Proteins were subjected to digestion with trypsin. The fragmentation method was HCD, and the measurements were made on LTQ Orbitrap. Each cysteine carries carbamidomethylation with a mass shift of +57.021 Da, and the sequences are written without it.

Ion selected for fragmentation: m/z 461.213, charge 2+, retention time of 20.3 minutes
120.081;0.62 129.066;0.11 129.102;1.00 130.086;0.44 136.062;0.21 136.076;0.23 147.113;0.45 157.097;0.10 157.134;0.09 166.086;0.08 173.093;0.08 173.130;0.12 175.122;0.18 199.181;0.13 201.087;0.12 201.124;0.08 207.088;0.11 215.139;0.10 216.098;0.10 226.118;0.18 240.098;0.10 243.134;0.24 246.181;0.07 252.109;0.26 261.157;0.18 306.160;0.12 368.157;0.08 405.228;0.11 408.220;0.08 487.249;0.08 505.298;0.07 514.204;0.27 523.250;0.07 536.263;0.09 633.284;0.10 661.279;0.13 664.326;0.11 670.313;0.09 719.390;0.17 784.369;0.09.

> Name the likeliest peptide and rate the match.
* HNFDFNK 0.99

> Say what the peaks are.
{"y1 +K": 147.113, "y2 +N": 261.157, "y3 +F": 408.220, "y4 +D": 523.250, "y5 +F": 670.313, "y6 +N": 784.369, "b2 +HN": 252.109, "b4 +FD": 514.204, "b5 +F": 661.279, "y1-18": 129.102, "y1-17": 130.086, "Imm-F": 120.081}

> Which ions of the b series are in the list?
b2, b4 and b5.

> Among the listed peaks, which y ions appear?
y1, y2, y3, y4, y5 and y6.

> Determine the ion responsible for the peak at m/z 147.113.
The ion at m/z 147.113 is y1, corresponding to the last residue (K), charge 1+.